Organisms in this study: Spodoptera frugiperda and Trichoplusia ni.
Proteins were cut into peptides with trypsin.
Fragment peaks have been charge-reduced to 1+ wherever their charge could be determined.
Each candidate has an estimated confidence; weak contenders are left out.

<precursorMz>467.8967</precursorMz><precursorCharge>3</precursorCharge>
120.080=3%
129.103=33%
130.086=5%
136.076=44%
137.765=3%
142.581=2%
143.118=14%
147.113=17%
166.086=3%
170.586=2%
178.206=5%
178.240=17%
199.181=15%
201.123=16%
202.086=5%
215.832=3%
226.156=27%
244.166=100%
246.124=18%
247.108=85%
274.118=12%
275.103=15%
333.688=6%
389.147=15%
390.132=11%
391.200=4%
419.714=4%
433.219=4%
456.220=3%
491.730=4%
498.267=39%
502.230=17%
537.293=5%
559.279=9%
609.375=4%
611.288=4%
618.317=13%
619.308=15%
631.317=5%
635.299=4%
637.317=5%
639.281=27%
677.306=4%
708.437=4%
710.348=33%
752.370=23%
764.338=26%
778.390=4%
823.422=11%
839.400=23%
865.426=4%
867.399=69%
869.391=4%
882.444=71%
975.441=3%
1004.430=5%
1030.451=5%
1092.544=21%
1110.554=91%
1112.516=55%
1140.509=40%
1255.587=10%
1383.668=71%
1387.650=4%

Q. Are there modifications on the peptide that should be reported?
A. No, there is none to report.

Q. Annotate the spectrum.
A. 147.113 [y1]; 244.166 [y2]; 333.688 [y5^2]; 391.200 [y6^2]; 882.444 [y7]; 498.267 [y8^2]; 1110.554 [y9]; 637.317 [y10^2]; 129.103 [y1-18]; 130.086 [y1-17]; 226.156 [y2-18]; 1092.544 [y9-18]; 274.118 [b2-18]; 275.103 [b2-17]; 389.147 [b3-18]; 390.132 [b3-17]; 502.230 [b4-18]; 1004.430 [b8-17]; 1140.509 [b9-18]; 136.076 [imm. Y]

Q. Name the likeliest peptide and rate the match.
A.
1) QYDITDREHPK (confident)